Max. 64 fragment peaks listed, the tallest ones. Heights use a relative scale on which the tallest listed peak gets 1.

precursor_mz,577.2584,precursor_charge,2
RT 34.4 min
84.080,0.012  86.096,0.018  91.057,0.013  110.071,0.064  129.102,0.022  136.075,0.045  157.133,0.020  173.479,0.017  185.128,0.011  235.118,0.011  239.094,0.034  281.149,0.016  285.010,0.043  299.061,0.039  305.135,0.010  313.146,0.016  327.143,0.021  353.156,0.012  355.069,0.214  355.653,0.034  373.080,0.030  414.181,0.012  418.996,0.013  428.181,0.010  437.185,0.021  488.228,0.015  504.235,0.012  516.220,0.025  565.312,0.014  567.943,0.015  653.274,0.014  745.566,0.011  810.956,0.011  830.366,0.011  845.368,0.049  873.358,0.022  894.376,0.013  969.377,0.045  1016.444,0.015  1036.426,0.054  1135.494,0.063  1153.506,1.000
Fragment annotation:
mz,ion
281.149,y2
1016.444,y8
353.156,b3
516.220,b4
653.274,b5
327.143,b5^2
355.653,b6^2
873.358,b7
437.185,b7^2
1036.426,b8
428.181,b7-H2O^2
488.228,a4
845.368,a7
1153.506,precursor
110.071,H immonium
136.075,Y immonium
Sequence: HSQYHGYYV (0.99)
PTMs: none; Precursor mass error: +2.9 ppm; Matched intensity: 66%; Bonds covered: 7 of 8; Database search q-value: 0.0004; Protein: Junctophilin-1 (JPH1, Q9HDC5); Taxon: Homo sapiens; Observed mass: 1152.502 Da; Order taken from the database: S2-Q3

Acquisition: The biological source of the sample is Homo sapiens. Conditions of this sample: run type: fraction series; strain: SK-N-MC expressing HLA-A*02:01; material: cells; health: Ewing sarcoma; treatment: untreated; extract: HLA class I peptides (bb7.2 immunoprecipitation); fraction: 6. Protease digestion: not performed. The instrument was Orbitrap Fusion.